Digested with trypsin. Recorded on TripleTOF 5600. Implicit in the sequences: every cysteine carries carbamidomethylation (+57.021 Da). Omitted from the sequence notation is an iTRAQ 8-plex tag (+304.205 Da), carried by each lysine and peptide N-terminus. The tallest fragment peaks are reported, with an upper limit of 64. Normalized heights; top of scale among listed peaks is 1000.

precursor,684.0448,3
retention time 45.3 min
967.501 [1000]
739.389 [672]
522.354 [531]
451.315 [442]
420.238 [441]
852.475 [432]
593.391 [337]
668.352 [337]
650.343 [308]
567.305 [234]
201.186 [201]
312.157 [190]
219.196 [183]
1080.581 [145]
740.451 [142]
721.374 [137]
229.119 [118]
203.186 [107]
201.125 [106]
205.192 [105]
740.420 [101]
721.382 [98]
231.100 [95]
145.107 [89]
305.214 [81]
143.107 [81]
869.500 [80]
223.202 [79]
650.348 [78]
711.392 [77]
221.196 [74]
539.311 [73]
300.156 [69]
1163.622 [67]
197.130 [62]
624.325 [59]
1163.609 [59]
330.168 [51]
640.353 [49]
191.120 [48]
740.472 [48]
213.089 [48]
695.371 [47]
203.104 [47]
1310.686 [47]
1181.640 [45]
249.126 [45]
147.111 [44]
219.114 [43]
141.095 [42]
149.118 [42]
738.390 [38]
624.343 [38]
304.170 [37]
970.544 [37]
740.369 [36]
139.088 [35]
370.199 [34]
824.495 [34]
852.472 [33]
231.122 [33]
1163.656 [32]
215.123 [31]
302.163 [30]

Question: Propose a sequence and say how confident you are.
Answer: DFTAIDLTEFAAK (prob. 99%)

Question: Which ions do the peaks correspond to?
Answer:
y1 +K 451.32
y2 +A 522.35
y3 +A 593.39
y4 +F 740.45
y5 +E 869.50
y6 +T 970.54
b1 +D 420.24
b2 +F 567.31
b3 +T 668.35
b4 +A 739.39
b5 +I 852.48
b6 +D 967.50
b7 +L 1080.58
b8 +T 1181.64
b9 +E 1310.69
b3-H2O 650.34
b4-H2O 721.38
b8-H2O 1163.62
a2 539.31
a3 640.35
a4 711.39
internal FA 219.11
internal ID 229.12
internal AID 300.16
cleaved tag 305.21

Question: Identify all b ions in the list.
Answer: b1, b2, b3, b4, b5, b6, b7, b8 and b9.

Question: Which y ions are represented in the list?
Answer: y1, y2, y3, y4, y5 and y6.

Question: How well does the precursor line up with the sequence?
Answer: The theoretical m/z is 684.0487, which gives an error of -5.8 ppm.

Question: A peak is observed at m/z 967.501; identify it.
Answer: The signal at m/z 967.501 corresponds to b6, namely the first 6 residues (DFTAID), charge 1+.